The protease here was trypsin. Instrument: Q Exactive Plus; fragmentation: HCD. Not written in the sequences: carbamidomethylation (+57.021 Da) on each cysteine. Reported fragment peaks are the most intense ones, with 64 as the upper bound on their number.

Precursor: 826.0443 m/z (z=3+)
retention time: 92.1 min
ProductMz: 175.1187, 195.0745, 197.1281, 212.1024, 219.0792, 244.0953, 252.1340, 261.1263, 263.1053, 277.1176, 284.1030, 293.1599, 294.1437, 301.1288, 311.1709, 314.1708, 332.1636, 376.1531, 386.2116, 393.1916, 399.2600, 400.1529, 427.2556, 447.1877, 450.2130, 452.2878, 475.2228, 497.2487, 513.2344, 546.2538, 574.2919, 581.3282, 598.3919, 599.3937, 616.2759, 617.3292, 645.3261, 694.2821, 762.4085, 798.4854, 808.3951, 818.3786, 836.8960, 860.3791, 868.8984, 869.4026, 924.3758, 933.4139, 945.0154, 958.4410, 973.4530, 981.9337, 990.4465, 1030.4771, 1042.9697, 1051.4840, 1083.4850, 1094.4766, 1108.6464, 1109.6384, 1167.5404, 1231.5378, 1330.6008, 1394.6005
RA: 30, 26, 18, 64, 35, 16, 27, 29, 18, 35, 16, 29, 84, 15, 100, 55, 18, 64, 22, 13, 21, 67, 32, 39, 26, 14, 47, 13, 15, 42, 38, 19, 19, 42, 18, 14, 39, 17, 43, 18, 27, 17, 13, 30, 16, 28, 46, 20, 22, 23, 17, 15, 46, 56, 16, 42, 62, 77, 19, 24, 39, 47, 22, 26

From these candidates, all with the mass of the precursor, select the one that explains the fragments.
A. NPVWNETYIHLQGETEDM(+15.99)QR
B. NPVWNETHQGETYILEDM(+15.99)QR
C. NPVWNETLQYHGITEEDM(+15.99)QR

Candidate C.

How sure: firm, 99%
Fragment assignments: 311.1709 b3 | 294.1437 b3-NH3 | 1094.4766 y9 | 212.1024 b2 | 1083.4850 y17(2+) | 1030.4771 y9-CH4SO | 1231.5378 y10 | 990.4465 y16(2+) | 924.3758 y7 | 1051.4840 y17-CH4SO(2+) | 1167.5404 y10-CH4SO | 860.3791 y14-NH3(2+) | 175.1187 y1 | 293.1599 b3-H2O | 869.4026 y14(2+) 13C | 195.0745 b2-NH3 | 1394.6005 y11 | 450.2130 y3 | 958.4410 y16-CH4SO(2+) | 386.2116 y3-CH4SO | 1330.6008 y11-CH4SO | 933.4139 y15(2+) | 616.2759 y10(2+) | 694.2821 y5 | 818.3786 y13(2+) | 973.4530 y8-CH4SO | 868.8984 y14(2+) | 981.9337 y16-NH3(2+) | 497.2487 b4 | 836.8960 y14-CH4SO(2+)